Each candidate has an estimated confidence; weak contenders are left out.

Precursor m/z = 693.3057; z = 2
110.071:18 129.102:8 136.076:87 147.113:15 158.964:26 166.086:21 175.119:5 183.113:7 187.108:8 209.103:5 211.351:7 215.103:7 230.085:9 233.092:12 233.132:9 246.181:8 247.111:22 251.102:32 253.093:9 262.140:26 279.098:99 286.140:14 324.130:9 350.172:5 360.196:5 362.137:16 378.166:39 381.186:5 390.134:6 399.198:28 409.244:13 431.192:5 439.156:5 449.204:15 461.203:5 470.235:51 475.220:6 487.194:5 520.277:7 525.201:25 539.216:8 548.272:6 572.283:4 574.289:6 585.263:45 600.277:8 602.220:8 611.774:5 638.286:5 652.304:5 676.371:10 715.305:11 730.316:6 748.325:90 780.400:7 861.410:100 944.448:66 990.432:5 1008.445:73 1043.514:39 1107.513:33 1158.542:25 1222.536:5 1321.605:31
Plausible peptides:
  YDVM(+15.99)LYDAHDK 99%
Mods: oxidation on M4; Chemical formula: C61H88N14O21S; Precursor mass error: -0.1 ppm; Bond coverage: 10 of 10; Source protein: Putative S-layer domain protein (NCAV_1577, A0A2K5ASX3); Organism: Candidatus Nitrosocaldus; Observed mass: 1384.597 Da; Order taken from the database: none
Assignments: y1 147.113, y2 262.140, y3 399.198, y4 470.235, y5 585.263, y6 748.325, y7 861.410, y8 1008.445, y9 1107.513, y10 1222.536, y10++ 611.774, b2 279.098, b3 378.166, b4 525.201, b5 638.286, y1-H2O 129.102, y3-H2O 381.186, y6-H2O 730.316, y8-CH4SO 944.448, y8-H2O 990.432, y9-CH4SO 1043.514, y10-CH4SO 1158.542, b4-CH4SO 461.203, b5-CH4SO 574.289, a2 251.102, a3 350.172, internal-DV-CO 187.108, internal-AH 209.103, internal-DV 215.103, internal-VM(+15.99) 247.111, internal-HD 253.093, internal-DAH 324.130, internal-VM(+15.99)L 360.196, internal-DVM(+15.99) 362.137, internal-DAHD 439.156, internal-DVM(+15.99)L 475.220, internal-YDAH 487.194, internal-M(+15.99)LYD 539.216, imm H 110.071, imm Y 136.076

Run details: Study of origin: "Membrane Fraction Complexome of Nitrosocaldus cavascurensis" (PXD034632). Species: Candidatus Nitrosocaldus cavascurensis. Conditions of this sample: material: cell membrane fraction; medium: freshwater medium with 1 mM ammonium chloride and 1 mM pyruvate; setting: bioreactor batch culture at 68 °C, pH 7.0; extract: n-dodecyl-beta-D-maltoside solubilized membrane proteins, blue-native PAGE gel bands. Proteins were cut into peptides with trypsin. The spectra were recorded on Q Exactive HF. Charge deconvolution was applied to those fragments whose charge was readable.